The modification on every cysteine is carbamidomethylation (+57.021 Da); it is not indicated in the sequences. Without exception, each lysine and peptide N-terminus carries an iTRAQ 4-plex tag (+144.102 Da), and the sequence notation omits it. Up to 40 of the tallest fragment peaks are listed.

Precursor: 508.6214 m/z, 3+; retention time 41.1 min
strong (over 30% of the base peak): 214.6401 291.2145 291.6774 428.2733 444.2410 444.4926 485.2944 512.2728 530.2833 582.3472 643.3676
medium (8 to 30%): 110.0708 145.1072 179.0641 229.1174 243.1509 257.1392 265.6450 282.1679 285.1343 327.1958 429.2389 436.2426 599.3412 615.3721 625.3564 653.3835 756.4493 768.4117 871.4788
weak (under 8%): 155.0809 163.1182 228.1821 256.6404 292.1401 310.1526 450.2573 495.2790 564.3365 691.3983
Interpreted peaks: 110.0708 = immonium H | 145.1072 = tag ion | 155.0809 = internal PG | 214.6401 = y2++ | 229.1174 = internal LD | 243.1509 = y3++ | 256.6404 = b3-H2O++ | 265.6450 = b3++ | 282.1679 = b1 | 291.2145 = y1 | 291.6774 = y4++ | 292.1401 = internal PGH | 327.1958 = y5++ | 428.2733 = y2 | 429.2389 = b2 | 436.2426 = b6++ | 485.2944 = y3 | 512.2728 = b3-H2O | 530.2833 = b3 | 564.3365 = y4-H2O | 582.3472 = y4 | 615.3721 = a4 | 625.3564 = b4-H2O | 643.3676 = b4 | 653.3835 = y5 | 756.4493 = b5 | 768.4117 = y6 | 871.4788 = b6
First choice: HFTILDAPGHK, 0.99
Chemical formula: C65[13C]6H110N18[15N]2O17 | Monoisotopic mass: 1522.8500 Da | Explained intensity: 84% | Cleavages seen: 10 of 10

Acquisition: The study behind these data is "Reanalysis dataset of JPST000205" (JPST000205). The analysed material came from Homo sapiens. Sample conditions: strain: HCT116; material: cells; health: colorectal cancer; itraq mix: metastatic clone (116, 117) vs non-metastatic parent clone (114, 115). Cleavage enzyme: trypsin. Spectrometer: LTQ Orbitrap Velos.